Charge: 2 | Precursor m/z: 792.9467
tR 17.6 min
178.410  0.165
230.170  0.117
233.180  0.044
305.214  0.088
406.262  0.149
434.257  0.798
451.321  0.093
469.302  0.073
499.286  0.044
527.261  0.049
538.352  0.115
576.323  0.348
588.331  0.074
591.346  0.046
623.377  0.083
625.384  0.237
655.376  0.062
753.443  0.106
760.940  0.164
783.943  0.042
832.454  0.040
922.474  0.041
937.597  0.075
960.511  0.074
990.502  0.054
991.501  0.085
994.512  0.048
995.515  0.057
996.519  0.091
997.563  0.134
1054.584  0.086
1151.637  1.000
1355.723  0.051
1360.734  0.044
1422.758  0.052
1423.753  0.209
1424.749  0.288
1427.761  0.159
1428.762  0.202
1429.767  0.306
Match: [+304.2071]-EPGPFQSSK[+304.2071]
Estimated confidence: 99%
Alternative assignments: none found
Theoretical neutral mass: 1583.8805 Da
Mass error: -1.0 ppm
Explained intensity: 58%
Backbone bonds with an ion: 7 of 8
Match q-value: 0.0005
Protein: Vacuolar protein-sorting-associated protein 36 (VPS36, Q86VN1)
Position in protein: 94-102
Measured neutral mass: 1583.879 Da
Annotation: 305.214 (whole tag); 406.262 (a(1)); 434.257 (b(1)); 451.321 (y(1)); 499.286 (y(6)^2); 527.261 (int. PGPFQ); 538.352 (y(2)); 576.323 (y(8)^2); 588.331 (b(3)); 625.384 (y(3)); 753.443 (y(4)); 783.943 (parent-18^2); 832.454 (b(5)); 960.511 (b(6)); 997.563 (y(6)); 1054.584 (y(7)); 1151.637 (y(8))

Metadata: Species of origin: Homo sapiens. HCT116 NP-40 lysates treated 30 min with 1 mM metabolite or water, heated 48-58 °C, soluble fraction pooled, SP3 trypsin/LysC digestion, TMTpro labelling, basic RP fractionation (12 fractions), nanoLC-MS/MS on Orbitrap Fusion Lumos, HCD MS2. Experimental condition: strain: HCT116; material: cell lysate; extract: soluble fraction after 48-58 °C heat gradient; multiplexed treatments: water control, O-acetyl-ADP-ribose, ADP-ribose, nicotinamide, NAD, AMP (1 mM each). Enzymatic digestion was performed using trypsin. Precursors were fragmented using HCD; instrument: Orbitrap Fusion Lumos.